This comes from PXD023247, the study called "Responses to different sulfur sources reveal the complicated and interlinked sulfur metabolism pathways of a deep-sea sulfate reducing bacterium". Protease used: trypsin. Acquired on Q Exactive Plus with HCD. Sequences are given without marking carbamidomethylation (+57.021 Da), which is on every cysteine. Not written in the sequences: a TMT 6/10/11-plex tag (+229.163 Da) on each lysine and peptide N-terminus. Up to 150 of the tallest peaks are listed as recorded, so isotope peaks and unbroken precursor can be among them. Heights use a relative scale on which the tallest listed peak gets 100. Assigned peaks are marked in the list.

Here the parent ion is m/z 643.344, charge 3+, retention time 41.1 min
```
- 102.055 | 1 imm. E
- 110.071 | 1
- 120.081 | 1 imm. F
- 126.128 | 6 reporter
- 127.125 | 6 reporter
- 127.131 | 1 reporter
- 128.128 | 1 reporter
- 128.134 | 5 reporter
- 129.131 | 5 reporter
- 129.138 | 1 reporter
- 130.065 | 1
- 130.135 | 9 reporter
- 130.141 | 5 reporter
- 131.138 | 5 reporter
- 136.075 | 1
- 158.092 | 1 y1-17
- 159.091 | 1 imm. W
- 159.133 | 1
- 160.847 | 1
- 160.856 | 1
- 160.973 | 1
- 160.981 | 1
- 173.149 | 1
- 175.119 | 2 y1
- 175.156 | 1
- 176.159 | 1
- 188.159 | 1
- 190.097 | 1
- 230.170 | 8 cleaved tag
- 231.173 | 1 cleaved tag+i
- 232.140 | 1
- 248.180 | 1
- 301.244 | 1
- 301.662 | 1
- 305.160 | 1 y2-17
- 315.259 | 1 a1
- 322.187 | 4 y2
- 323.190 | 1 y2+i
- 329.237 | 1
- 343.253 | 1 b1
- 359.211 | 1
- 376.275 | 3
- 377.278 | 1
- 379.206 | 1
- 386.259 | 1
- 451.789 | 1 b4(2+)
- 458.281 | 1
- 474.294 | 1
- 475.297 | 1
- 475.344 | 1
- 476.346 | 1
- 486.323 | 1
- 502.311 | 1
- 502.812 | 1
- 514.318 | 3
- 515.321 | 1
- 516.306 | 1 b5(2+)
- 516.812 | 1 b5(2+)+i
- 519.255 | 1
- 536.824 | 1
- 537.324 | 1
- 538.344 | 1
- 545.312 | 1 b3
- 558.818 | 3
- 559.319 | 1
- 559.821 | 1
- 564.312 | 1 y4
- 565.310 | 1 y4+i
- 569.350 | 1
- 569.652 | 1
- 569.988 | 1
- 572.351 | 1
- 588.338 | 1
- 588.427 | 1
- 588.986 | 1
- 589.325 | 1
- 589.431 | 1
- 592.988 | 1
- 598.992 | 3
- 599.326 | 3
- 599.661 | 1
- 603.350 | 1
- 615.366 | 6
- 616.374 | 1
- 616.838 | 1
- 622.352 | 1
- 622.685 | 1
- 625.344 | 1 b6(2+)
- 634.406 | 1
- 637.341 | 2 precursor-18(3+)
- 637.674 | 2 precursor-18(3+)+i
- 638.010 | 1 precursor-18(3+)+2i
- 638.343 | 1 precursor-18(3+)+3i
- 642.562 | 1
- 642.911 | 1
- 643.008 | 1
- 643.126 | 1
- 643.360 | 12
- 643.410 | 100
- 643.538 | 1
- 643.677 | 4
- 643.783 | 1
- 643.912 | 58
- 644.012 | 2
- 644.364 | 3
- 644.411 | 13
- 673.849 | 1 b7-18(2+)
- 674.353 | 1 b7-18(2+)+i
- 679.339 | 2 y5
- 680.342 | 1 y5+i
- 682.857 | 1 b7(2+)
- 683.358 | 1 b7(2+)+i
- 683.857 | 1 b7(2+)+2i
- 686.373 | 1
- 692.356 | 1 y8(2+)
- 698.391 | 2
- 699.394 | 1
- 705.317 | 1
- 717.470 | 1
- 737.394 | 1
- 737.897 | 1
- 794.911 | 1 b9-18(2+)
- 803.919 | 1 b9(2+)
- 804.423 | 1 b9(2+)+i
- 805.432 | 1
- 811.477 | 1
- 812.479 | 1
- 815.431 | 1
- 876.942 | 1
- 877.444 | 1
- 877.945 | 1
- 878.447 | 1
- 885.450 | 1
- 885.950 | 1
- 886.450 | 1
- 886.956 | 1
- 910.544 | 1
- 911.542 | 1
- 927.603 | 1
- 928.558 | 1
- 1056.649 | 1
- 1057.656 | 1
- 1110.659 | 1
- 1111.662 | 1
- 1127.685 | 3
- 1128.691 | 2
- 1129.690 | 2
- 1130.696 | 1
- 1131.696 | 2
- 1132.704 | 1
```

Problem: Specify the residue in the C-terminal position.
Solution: Arginine [R].

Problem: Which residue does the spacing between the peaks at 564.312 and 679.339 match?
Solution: gap=115.027; residue=aspartate (D); residue mass=115.027

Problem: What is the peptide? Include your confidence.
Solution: ISDKEW(diox)DIEFR (very likely, 90%)

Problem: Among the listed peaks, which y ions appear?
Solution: y1, y2, y4, y5 and y8.

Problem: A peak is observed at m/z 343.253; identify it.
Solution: The peak at m/z 343.253 is assigned to b1, which represents the first residue (I), charge 1+.

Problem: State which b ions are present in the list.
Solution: b1, b3, b4, b5, b6, b7 and b9.